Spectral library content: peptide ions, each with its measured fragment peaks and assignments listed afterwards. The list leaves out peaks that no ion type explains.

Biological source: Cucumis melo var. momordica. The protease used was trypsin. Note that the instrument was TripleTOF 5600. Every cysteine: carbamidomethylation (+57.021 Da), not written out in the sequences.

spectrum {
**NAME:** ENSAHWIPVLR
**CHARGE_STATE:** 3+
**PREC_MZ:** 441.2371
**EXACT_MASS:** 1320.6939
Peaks
  820.376(4) = b7-H2O
  707.281(8) = b6-H2O
  597.406(4) = y5
  521.202(8) = b5-H2O
  484.320(100) = y4
  387.271(10) = y3
  296.134(7) = internal-SAH
  288.203(5) = y2
  242.667(11) = y4++
  213.160(6) = internal-VL
  175.118(9) = y1
  110.069(8) = imm. H
  102.056(7) = a1
}
Certainty: 0.99